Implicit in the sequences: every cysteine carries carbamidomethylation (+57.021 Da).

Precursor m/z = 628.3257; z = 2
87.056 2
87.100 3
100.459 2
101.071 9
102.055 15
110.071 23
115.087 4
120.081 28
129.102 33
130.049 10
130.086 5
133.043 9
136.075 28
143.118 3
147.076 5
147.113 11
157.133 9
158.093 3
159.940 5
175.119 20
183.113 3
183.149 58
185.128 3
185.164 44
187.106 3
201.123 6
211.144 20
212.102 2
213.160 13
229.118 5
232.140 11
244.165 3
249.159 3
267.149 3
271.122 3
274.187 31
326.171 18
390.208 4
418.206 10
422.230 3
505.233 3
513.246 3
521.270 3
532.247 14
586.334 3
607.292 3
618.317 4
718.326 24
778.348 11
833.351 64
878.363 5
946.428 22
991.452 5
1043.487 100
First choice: IVPLDWNGEGR, confident, 99%
Modifications: none
Monoisotopic mass: 1254.6357 Da
Matched intensity: 62%
Cleavages seen: 8 of 10
From protein: Contactin-associated protein-like 2 (CNTNAP2, Q9UHC6)
Protein positions: 161-171
Protein's organism: Homo sapiens
Measured neutral mass: 1254.637 Da
Residues the ladder does not order: I1-V2, G8-E9
Ions assigned: 87.056: Imm-N; 102.055: Imm-E; 158.093: y1-NH3; 175.119: y1; 183.149: internal-PL-CO; 185.164: a2; 201.123: internal-LD-CO; 211.144: internal-PL; 213.160: b2; 229.118: internal-LD; 232.140: y2; 326.171: internal-PLD; 418.206: y4; 513.246: y9-H2O 2+; 532.247: y5; 718.326: y6; 833.351: y7; 946.428: y8; 1043.487: y9

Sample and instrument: The sample derives from Homo sapiens. Sample details: material: cerebrospinal fluid. The protease here was trypsin. What were the spectra measured on? Q Exactive. The software merged each recognised isotope cluster into one peak at charge 1.